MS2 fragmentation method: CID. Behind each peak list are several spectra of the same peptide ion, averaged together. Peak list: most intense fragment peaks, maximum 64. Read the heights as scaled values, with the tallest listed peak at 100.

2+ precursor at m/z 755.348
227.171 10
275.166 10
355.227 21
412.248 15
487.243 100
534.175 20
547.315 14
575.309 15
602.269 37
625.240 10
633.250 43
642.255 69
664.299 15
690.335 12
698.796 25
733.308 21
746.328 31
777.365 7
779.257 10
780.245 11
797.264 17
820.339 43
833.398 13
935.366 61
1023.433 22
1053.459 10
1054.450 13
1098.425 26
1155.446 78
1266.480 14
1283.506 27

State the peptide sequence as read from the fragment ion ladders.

The precursor at m/z 755.348, charge 2+, has a neutral mass of 1508.681 Da.

y series, C-terminal end first, starting from the mass of water plus a proton (19.018):
y2 275.166: +256.148 = possibly K + Q (order not shown)
y4 487.243: +212.077 = possibly D + P (order not shown)
y5 602.269: +115.026 = D
y6 733.308: +131.039 = M
y7 820.339: +87.031 = S
y8 935.366: +115.027 = D
y9 1098.425: +163.059 = Y
y10 1155.446: +57.021 = G
y11 1283.506: +128.060 = Q
What remains between the final y ion and the whole peptide (MH+)? 226.18 = tentatively L/I + L/I

The b-ion series, read from the N-terminus, with a start of 1.007 (one proton):
b2 227.171: +226.164 = tentatively L/I + L/I
b3 355.227: +128.056 = Q
b4 412.248: +57.021 = G
b5 575.309: +163.061 = Y
b6 690.335: +115.026 = D
b7 777.365: +87.030 = S
b9 1023.433: +246.068 = possibly D + M (order not shown)

Partial sequence: {226.164}QGYDSMD{212.077}{256.148}.

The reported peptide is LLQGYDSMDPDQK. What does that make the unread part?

LL weighs 226.168, for the gap of 226.164.
PD weighs 212.080, for the gap of 212.077.
QK weighs 256.154, for the gap of 256.148.
Peptide mass: 1508.682 Da (calculated).

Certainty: 99%
Labelled peaks: 487.243: y(4); 1155.446: y(10); 642.255: y(11)^2+; 935.366: y(8); 633.250: y(11)-H2O^2+; 820.339: y(7); 602.269: y(5); 746.328: parent-H2O^2+; 1283.506: y(11); 1098.425: y(9); 698.796: y(12)^2+; 1023.433: b(9); 355.227: b(3); 733.308: y(6); 575.309: b(5); 412.248: b(4); 547.315: a(5); 1266.480: y(11)-NH3; 690.335: b(6); 275.166: y(2); 227.171: b(2); 777.365: b(7)